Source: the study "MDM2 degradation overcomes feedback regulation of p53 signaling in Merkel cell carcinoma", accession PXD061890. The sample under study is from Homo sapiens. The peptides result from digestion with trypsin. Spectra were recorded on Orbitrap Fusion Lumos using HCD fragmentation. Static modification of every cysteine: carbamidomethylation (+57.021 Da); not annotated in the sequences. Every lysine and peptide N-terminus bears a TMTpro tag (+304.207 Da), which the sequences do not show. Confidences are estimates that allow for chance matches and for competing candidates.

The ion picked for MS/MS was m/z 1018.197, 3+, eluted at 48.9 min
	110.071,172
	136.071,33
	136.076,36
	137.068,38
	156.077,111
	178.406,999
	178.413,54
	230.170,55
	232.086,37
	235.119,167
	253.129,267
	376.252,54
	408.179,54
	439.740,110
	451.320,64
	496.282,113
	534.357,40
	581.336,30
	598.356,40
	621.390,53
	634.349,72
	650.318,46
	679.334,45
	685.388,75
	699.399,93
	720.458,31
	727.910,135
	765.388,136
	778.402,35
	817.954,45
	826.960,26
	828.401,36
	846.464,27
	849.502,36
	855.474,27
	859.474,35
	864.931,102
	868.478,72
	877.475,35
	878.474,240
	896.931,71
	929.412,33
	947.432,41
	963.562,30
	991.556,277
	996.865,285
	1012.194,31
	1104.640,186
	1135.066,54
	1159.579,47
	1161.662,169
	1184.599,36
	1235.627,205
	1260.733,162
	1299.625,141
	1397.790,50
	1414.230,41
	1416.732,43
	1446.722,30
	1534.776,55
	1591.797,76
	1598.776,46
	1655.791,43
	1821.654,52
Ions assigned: 110.07 Imm-H; 376.25 b1; 451.32 y1; 534.36 y2-CH4SO; 598.36 y2; 621.39 y3-CH4SO; 634.35 b4; 650.32 y8 2+; 685.39 y3; 699.40 b11 2+; 720.46 y4-CH4SO; 727.91 b12 2+; 765.39 b5; 817.95 b14-H2O 2+; 826.96 b14 2+; 828.40 y12 2+; 849.50 y5-CH4SO; 864.93 y13-CH4SO 2+; 868.48 b15-H2O 2+; 877.48 b15 2+; 878.47 b6; 896.93 y13 2+; 963.56 a7; 991.56 b7; 996.87 precursor-CH4SO 3+; 1012.19 precursor-H2O 3+; 1104.64 b8; 1135.07 b19 2+; 1161.66 b9; 1184.60 b20 2+; 1235.63 y8-CH4SO; 1260.73 b10; 1299.63 y8; 1397.79 b11; 1534.78 y11-CH4SO; 1591.80 y12-CH4SO; 1598.78 y11; 1655.79 y12
Likeliest peptide: AGSNMLLIGVHGPTTPCEEVSM(+15.99)K, probability 0.99
Protein: Filamin-B (FLNB, O75369); Location: 2540-2562; Observed mass: 3051.569 Da